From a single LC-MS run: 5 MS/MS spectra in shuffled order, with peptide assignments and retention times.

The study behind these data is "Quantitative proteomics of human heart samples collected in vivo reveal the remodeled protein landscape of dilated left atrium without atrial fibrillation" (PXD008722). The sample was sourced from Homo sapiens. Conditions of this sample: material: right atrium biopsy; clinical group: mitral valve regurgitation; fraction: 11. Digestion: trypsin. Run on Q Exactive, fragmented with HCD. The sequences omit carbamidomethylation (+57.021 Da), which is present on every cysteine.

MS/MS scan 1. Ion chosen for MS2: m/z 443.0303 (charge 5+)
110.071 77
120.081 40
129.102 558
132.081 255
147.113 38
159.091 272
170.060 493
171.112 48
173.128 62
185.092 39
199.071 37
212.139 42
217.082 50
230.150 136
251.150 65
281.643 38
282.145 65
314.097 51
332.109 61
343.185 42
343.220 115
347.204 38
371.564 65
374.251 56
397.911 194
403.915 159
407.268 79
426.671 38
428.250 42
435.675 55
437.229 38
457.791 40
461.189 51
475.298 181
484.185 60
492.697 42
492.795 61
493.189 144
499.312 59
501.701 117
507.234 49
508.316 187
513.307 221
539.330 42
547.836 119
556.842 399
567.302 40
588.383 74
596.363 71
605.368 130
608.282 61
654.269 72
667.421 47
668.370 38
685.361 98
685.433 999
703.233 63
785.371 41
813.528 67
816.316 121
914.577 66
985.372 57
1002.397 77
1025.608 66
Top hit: WLHSM[Oxidation]TDDPPTTKPLTARK, probability 0.99
Fragment annotation: 110.071 is Imm-H, 129.102 is y1-H2O, 147.113 is y1, 159.091 is Imm-W, 199.071 is int TD-H2O, 212.139 is int TK-H2O, 217.082 is int TD, 230.150 is int TK, 251.150 is int LH, 314.097 is int TDD-H2O, 332.109 is int TDD, 343.220 is y6++, 371.564 is y10+++, 374.251 is y3, 403.915 is y11+++, 407.268 is y7++, 428.250 is int PTTK, 437.229 is b3, 457.791 is y8++, 475.298 is y4, 492.697 is b8-H2O++, 499.312 is y9-H2O++, 501.701 is b8++, 508.316 is y9++, 539.330 is int PLTAR, 547.836 is y10-H2O++, 556.842 is y10++, 588.383 is y5, 596.363 is y11-H2O++, 605.368 is y11++, 667.421 is y6-H2O, 685.433 is y6, 813.528 is y7, 914.577 is y8, 1002.397 is b8
tR = 22.0 min

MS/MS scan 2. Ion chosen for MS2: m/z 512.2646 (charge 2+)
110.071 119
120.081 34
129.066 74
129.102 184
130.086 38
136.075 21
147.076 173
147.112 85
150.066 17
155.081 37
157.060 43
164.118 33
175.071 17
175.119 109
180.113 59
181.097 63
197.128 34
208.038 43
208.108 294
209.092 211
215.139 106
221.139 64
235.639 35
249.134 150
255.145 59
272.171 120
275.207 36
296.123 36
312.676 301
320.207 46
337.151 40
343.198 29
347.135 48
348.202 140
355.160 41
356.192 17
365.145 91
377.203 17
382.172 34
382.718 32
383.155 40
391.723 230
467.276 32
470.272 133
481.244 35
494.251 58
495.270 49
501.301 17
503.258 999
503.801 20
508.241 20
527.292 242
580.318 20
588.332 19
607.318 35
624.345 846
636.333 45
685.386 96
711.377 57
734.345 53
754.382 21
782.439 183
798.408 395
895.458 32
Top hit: QPSSPGPTPR, probability 0.99
Fragment annotation: 147.076 is int SS-CO, 155.081 is int PG, 157.060 is int SS-H2O, 175.071 is int SS, 175.119 is y1, 208.108 is b2-H2O, 209.092 is b2-NH3, 255.145 is y2-NH3, 272.171 is y2, 296.123 is b3-NH3, 312.676 is y6++, 356.192 is y7++, 382.172 is b4-H2O, 383.155 is b4-NH3, 470.272 is y4, 503.258 is parent-H2O++, 527.292 is y5, 607.318 is y6-NH3, 624.345 is y6, 711.377 is y7, 734.345 is b8-H2O, 798.408 is y8, 895.458 is y9
tR = 10.6 min

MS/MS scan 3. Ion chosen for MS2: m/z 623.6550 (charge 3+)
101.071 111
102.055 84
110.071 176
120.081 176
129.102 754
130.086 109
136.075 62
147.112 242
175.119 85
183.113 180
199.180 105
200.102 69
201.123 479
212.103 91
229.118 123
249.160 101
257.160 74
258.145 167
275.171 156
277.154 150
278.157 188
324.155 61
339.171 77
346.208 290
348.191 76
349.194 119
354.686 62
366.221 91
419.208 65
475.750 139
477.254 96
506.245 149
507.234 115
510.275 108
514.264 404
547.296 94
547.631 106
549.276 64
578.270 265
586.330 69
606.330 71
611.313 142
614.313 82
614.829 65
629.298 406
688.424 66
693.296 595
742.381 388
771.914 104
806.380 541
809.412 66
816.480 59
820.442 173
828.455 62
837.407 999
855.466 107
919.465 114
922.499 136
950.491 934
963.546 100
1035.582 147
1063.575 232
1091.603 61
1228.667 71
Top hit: DRLEPPELILDANM[Oxidation]AR, probability 0.99
Fragment annotation: 102.055 is Imm-E, 175.119 is y1, 324.155 is int EPP, 354.686 is b6++, 419.208 is b7++, 475.750 is b8++, 507.234 is y4, 514.264 is b4, 578.270 is y5, 611.313 is b5, 629.298 is y6-CH4SO, 693.296 is y6, 742.381 is y7-CH4SO, 806.380 is y7, 809.412 is a7, 837.407 is b7, 855.466 is y8-CH4SO, 919.465 is y8, 922.499 is a8, 950.491 is b8, 1035.582 is a9, 1063.575 is b9
Probable co-eluting peptide: EVPNTVHQFQLDITVK (3+, m/z 623.33): 147.112 is y1, 229.118 is b2, 688.424 is y6, 816.480 is y7, 963.546 is y8, 1091.603 is y9, 1228.667 is y10
tR = 48.3 min

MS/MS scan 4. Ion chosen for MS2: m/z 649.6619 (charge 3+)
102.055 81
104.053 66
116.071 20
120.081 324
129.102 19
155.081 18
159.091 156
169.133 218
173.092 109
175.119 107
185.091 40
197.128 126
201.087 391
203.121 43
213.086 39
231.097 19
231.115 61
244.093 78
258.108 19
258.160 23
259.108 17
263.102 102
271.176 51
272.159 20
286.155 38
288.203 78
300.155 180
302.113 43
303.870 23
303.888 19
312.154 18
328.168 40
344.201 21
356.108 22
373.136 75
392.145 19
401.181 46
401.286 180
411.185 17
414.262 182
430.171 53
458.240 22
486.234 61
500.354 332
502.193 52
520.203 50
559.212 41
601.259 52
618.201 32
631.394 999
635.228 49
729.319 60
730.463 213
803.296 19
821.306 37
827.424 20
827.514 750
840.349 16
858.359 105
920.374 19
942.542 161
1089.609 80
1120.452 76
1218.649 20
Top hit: AEVWDQEFDPVMVILR, probability 0.99
Fragment annotation: 102.055 is Imm-E, 104.053 is Imm-M, 120.081 is Imm-F, 159.091 is Imm-W, 169.133 is int PV-CO, 173.092 is a2, 175.119 is y1, 185.091 is int DP-CO, 197.128 is int PV, 201.087 is b2, 203.121 is int VM-CO, 213.086 is int DP, 231.115 is int VM, 244.093 is int DQ, 258.108 is int QE, 258.160 is int VW-CO, 263.102 is int FD, 271.176 is y2-NH3, 272.159 is a3, 286.155 is int VW, 288.203 is y2, 300.155 is b3, 302.113 is int WD, 312.154 is int DPV, 328.168 is int PVM, 344.201 is int MVI, 373.136 is int DQE, 392.145 is int EFD, 401.181 is int VWD, 401.286 is y3, 414.262 is y7++, 430.171 is int WDQ, 458.240 is a4, 486.234 is b4, 500.354 is y4, 520.203 is int DQEF, 559.212 is int WDQE, 601.259 is b5, 631.394 is y5, 729.319 is b6, 730.463 is y6, 827.514 is y7, 840.349 is b7-H2O, 858.359 is b7, 942.542 is y8, 1089.609 is y9, 1120.452 is b9, 1218.649 is y10
tR = 57.9 min

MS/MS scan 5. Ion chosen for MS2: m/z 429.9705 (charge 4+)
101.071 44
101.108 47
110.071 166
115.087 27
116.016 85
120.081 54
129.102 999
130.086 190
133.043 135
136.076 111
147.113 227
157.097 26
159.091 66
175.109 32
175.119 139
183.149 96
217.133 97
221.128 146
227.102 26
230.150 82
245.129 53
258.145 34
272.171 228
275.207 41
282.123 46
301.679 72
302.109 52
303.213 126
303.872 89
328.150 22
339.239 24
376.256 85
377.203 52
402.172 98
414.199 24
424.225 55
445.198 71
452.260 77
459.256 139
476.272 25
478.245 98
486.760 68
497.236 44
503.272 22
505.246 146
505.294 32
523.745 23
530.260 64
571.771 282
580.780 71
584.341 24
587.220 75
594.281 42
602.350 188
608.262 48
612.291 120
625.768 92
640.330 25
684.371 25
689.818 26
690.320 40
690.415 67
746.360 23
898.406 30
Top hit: KPLKPCCACPETKK, probability 0.99
Fragment annotation: 101.108 is a1, 129.102 is y1-H2O, 130.086 is y1-NH3, 133.043 is Imm-C(cam), 147.113 is y1, 275.207 is y2, 301.679 is y5++, 328.150 is int PET, 339.239 is b3, 376.256 is y3, 478.245 is b8++, 505.294 is y4, 530.260 is y13+++, 584.341 is y5-H2O, 602.350 is y5, 625.768 is y10++, 689.818 is y11++, 690.320 is y11++ isotope, 746.360 is y12++
tR = 8.2 min